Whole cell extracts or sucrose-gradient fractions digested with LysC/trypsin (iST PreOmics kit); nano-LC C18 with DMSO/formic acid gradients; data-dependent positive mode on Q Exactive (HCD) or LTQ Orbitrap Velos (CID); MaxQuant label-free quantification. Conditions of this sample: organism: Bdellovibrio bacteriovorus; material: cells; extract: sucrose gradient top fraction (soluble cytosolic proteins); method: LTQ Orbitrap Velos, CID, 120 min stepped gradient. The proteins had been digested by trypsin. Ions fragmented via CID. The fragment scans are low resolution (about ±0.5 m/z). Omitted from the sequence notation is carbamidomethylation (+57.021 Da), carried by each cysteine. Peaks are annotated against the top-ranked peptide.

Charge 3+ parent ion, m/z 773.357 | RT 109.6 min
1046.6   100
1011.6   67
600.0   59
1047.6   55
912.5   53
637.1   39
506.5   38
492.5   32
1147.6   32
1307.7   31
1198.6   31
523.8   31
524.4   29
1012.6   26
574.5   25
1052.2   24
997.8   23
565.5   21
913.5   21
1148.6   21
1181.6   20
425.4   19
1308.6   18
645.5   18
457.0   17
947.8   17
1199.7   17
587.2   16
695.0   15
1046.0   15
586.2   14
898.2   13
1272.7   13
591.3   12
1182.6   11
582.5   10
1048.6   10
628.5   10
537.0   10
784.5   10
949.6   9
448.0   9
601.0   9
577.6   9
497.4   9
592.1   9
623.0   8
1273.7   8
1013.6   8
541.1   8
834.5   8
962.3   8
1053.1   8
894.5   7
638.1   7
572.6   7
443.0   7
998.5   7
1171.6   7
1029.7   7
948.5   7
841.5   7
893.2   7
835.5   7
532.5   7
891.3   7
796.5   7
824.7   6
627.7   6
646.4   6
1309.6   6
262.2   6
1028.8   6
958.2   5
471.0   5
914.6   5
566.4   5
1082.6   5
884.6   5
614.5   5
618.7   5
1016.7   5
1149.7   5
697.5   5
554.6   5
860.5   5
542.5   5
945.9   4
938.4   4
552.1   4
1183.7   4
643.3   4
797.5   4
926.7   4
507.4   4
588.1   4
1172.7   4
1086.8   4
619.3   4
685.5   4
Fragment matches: 262.2 = y2; 425.4 = y3; 524.4 = y4; 834.5 = y6; 949.6 = y7; 1046.6 = y8; 523.8 = y8(2+); 1147.6 = y9; 574.5 = y9(2+); 1307.7 = y10; 1016.7 = y18(2+); 1052.2 = y19(2+); 784.5 = b8; 912.5 = b10; 457.0 = b10(2+); 1011.6 = b11; 506.5 = b11(2+); 1171.6 = b12; 586.2 = b12(2+); 1272.7 = b13; 637.1 = b13(2+); 685.5 = b14(2+); 898.2 = b17(2+); 947.8 = b18(2+); 645.5 = y10-H2O(2+); 695.0 = y11-H2O(2+); 894.5 = b10-H2O; 448.0 = b10-H2O(2+); 497.4 = b11-H2O(2+); 577.6 = b12-H2O(2+); 913.5 = b10 iso1; 1012.6 = b11 iso1; 1047.6 = y8 iso1; 1148.6 = y9 iso1; 1172.7 = b12 iso1; 1273.7 = b13 iso1; 1308.6 = y10 iso1
Suggested sequence: SQAAAHAFGAVCTPDYFVYDK
Estimated probability: 99%
Also possible: none in contention
Modifications: only the fixed ones | Calculated mass: 2317.0474 Da | Bonds covered: 12 of 20 | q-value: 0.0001 | Source protein: Thioredoxin domain-containing protein (Bd2764, Q6MJL1) | Taxon: Bdellovibrio bacteriovorus